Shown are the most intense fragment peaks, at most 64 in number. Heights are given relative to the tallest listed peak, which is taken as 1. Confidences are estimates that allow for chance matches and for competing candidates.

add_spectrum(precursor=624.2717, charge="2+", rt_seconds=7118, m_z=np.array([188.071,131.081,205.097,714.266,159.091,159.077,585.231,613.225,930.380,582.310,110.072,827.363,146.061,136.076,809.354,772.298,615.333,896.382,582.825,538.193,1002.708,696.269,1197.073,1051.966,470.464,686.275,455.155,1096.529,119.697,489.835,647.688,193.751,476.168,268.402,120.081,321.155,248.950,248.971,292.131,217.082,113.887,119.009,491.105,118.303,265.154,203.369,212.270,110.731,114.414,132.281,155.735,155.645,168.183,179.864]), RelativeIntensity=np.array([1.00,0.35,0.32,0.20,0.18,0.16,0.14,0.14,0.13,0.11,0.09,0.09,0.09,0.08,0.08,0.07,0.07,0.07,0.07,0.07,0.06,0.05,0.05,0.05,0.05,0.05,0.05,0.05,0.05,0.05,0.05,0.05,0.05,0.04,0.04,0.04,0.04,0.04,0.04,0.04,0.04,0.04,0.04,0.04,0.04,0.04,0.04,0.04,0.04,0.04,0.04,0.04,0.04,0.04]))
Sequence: SASDDHTICLW (prob. 0.99)
Mods: none | Chemical formula: C53H78N14O19S | Theoretical neutral mass: 1246.5288 Da | Error: +0.0 ppm | Explained intensity: 42% | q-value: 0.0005 | Protein match: Histone-binding protein RBBP4 (RBBP4, Q09028) | Position in protein: 195-205 | Taxon: Homo sapiens | Precursor neutral mass: 1246.529 Da | Stretches of unproven order: S1-A2, S3-D5
Interpreted peaks: 205.097 [y_1]; 159.077 [b_2]; 476.168 [b_5]; 613.225 [b_6]; 714.266 [b_7]; 827.363 [b_8]; 930.380 [b_9]; 696.269 [b_7-18]; 809.354 [b_8-18]; 131.081 [a_2]; 585.231 [a_6]; 686.275 [a_7]; 455.155 [internal-SDDH]; 110.072 [immonium H]; 159.091 [immonium W]

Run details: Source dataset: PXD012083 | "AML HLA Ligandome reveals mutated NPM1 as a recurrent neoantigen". The sample was prepared from Homo sapiens. Experimental condition: material: peripheral blood mononuclear cells; clinical group: acute myeloid leukemia; extract: HLA-bound peptides (immunoprecipitation). Proteolytic digestion was not part of the sample preparation. Tandem mass spectra were obtained by HCD.